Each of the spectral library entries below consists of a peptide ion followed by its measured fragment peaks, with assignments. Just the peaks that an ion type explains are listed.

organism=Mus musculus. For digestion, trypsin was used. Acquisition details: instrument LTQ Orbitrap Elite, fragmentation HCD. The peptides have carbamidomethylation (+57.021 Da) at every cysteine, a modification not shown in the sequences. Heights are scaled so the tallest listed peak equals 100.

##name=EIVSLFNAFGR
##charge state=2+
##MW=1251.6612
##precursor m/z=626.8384
#,mz,int,annotation
1,120.0805,33.0,imm F
2,215.1385,31.1,a2
3,232.1414,5.8,y2
4,243.1337,28.7,b2
5,324.1919,6.6,b3-H2O
6,375.2029,100.0,int(LFN)
7,379.2122,5.9,y3
8,411.2240,11.5,b4-H2O
9,462.2348,30.9,int(SLFN)
10,505.7730,8.3,y9++
11,524.3030,6.4,b5-H2O
12,564.2886,20.7,y5
13,711.3571,50.0,y6
14,824.4415,15.3,y7
15,911.4705,44.5,y8
16,1010.5400,26.1,y9
END
Assignment confidence: secure

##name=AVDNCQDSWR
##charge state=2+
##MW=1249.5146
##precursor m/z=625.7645
#,mz,int,annotation
1,143.1176,100.0,a2
2,171.1125,50.3,b2
3,175.1185,22.8,y1
4,286.1412,16.2,b3
5,361.1965,19.0,y2
6,400.1842,18.5,b4
7,426.1774,14.5,y6++
8,448.2306,36.3,y3
9,483.1993,10.6,y7++
10,532.1976,11.0,y8-NH3++
11,540.7133,25.9,y8++
12,563.2581,44.3,y4
13,590.2451,12.1,y9++
14,691.3163,51.1,y5
15,851.3419,31.3,y6
16,965.3808,26.5,y7
17,1080.4137,95.5,y8
END
Assignment confidence: secure

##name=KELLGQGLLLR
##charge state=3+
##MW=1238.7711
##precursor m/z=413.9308
#,mz,int,annotation
1,175.1175,16.9,y1
2,186.0859,13.2,int(GQ)
3,199.1794,8.9,int(LL-CO)
4,201.1460,8.1,y3++
5,227.1749,4.5,int(LL)
6,240.1325,4.1,b2-H2O
7,258.1422,6.8,b2
8,271.1720,7.8,b5++
9,288.2018,38.8,y2
10,353.2169,5.6,b3-H2O
11,363.7091,5.8,b7++
12,370.2241,5.7,y7-NH3++
13,371.2280,23.5,b3
14,401.2859,100.0,y3
15,484.3118,25.0,b4
16,514.3695,19.5,y4
17,523.3222,4.3,b5-H2O
18,541.3324,18.9,b5
19,571.3917,81.2,y5
20,669.3891,6.6,b6
21,682.4223,13.8,y6-NH3
22,708.3998,6.6,b7-H2O
23,709.3893,12.9,b7-NH3
24,726.4127,24.1,b7
25,739.4465,8.6,y7-NH3
26,822.4691,3.9,b8-NH3
END
Assignment confidence: secure